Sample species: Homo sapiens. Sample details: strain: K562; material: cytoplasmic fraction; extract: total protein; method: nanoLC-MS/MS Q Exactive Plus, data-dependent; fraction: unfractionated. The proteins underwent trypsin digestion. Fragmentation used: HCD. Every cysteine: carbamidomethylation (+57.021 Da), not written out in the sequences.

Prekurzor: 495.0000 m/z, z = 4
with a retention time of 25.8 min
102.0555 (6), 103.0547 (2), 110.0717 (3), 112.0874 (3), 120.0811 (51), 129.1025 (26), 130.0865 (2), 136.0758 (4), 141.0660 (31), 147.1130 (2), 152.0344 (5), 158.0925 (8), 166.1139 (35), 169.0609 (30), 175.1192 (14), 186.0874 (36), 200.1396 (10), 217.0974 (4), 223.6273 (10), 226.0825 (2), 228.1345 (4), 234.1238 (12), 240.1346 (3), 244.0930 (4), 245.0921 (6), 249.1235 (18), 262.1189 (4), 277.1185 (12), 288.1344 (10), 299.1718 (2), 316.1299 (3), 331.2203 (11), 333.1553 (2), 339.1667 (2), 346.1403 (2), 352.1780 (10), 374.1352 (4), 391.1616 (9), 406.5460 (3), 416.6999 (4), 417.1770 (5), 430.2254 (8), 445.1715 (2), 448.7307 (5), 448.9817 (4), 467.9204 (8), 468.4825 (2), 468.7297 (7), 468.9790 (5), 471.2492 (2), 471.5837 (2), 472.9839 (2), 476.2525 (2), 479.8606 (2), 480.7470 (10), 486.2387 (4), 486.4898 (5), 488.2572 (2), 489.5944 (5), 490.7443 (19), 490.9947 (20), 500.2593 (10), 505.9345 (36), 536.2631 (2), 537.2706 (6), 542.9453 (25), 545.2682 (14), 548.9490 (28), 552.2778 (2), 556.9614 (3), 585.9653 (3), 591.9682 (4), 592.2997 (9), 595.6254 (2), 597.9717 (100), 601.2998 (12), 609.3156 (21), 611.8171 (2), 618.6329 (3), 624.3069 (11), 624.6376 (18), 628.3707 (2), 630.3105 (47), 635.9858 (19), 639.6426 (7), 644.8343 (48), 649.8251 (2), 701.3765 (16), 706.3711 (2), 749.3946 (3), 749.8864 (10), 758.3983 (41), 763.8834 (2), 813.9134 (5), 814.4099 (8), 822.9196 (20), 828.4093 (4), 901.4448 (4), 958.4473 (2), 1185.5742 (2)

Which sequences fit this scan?
- ANFENLAKEKEQEDRR 0.99

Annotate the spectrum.
m/z 102.0555: Imm-E
m/z 112.0874: Imm-R-17
m/z 120.0811: Imm-F
m/z 158.0925: a2
m/z 166.1139: y2^2
m/z 169.0609: b2-17
m/z 175.1192: y1
m/z 186.0874: b2
m/z 200.1396: int. AK
m/z 223.6273: y3^2
m/z 226.0825: int. EN-18
m/z 228.1345: int. NL
m/z 234.1238: int. NF-28
m/z 244.0930: int. EN
m/z 249.1235: int. FE-28
m/z 262.1189: int. NF
m/z 277.1185: int. FE
m/z 299.1718: int. NLA
m/z 316.1299: b3-17
m/z 331.2203: y2
m/z 333.1553: b3
m/z 352.1780: y5^2
m/z 391.1616: int. NFE
m/z 406.5460: y9^3
m/z 416.6999: y6^2
m/z 430.2254: y10^3
m/z 445.1715: b4-17
m/z 448.7307: y14^4
m/z 448.9817: y14^4 iso1
m/z 467.9204: y11^3
m/z 480.7470: y7^2
m/z 490.7443: prec-17^4
m/z 490.9947: prec-17^4 iso1
m/z 505.9345: y12^3
m/z 536.2631: y8-18^2
m/z 545.2682: y8^2
m/z 548.9490: y13^3
m/z 597.9717: y14^3
m/z 609.3156: y9^2
m/z 635.9858: y15^3
m/z 644.8343: y10^2
m/z 701.3765: y11^2
m/z 749.3946: y12-18^2
m/z 749.8864: y12-17^2
m/z 758.3983: y12^2
m/z 813.9134: y13-18^2
m/z 814.4099: y13-17^2
m/z 822.9196: y13^2